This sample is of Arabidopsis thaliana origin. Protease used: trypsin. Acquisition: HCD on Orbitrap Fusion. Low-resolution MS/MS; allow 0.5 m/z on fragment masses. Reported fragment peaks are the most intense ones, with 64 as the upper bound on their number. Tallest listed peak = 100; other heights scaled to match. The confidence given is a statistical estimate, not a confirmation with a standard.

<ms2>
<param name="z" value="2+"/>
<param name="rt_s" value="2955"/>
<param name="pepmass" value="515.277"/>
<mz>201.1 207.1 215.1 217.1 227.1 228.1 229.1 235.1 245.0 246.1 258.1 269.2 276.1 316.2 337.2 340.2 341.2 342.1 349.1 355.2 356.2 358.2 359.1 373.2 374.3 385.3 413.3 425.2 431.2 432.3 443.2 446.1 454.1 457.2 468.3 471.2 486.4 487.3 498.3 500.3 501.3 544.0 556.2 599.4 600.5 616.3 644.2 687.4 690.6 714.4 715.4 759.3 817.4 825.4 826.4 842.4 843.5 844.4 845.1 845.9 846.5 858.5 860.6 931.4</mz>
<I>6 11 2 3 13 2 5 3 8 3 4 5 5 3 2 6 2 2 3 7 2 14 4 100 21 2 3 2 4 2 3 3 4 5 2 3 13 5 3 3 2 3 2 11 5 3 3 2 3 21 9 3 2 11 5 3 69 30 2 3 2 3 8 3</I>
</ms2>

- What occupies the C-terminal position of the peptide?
  Residue: lysine (K).

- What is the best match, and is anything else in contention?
  SVEDLLPEK
Assignment confidence: 0.99

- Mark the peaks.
  276.1 y2 | 373.2 y3 | 486.4 y4 | 599.4 y5 | 714.4 y6 | 358.2 y6^2+ | 843.5 y7 | 316.2 b3 | 431.2 b4 | 355.2 y3-H2O | 468.3 y4-H2O | 825.4 y7-H2O | 374.3 y3 13C | 487.3 y4 13C | 600.5 y5 13C | 715.4 y6 13C | 844.4 y7 13C

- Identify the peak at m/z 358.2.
  m/z: 358.2 | Ion: y6^2+ | Description: the last 6 residues (DLLPEK), charge 2+

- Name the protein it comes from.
  Isoleucine--tRNA ligase, chloroplastic/mitochondrial (OVA2, Q8RXK8), residues 630 to 638; the same sequence is also encoded elsewhere (other genes: 3).

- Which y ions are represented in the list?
  y2, y3, y4, y5, y6 and y7.

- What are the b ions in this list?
  b3 and b4.